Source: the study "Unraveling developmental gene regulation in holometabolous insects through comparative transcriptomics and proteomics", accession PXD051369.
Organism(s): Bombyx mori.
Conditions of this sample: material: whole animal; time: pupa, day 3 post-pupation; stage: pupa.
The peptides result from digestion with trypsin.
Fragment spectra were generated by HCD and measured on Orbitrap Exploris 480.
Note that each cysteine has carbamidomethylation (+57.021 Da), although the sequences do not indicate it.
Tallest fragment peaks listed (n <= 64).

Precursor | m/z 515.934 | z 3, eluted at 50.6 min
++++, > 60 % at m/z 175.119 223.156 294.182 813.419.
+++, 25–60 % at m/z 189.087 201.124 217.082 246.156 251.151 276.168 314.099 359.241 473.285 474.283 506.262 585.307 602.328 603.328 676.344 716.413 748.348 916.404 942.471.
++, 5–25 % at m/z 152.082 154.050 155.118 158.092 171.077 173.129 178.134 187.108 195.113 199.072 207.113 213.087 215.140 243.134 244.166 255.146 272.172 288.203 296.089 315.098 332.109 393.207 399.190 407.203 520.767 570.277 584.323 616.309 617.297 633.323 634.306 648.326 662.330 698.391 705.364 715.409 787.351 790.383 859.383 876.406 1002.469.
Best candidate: HIGVGPDHVQPDFK
Probability: 90%
PTMs: none
Monoisotopic mass: 1544.7736 Da
Cleavages seen: 6 of 13
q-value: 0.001
Neutral mass: 1544.780 Da
Order taken from the database: H1-I2, G3-V4, G5-D7, V9-Q10, P11-D12, F13-K14
Fragment matches:
y2	294.182
y4	506.262
y10 2+	570.277
y12 2+	648.326
b2	251.151
b7	676.344
b8 2+	407.203
b10 2+	520.767
y5-H2O	616.309
y5-NH3	617.297
a2	223.156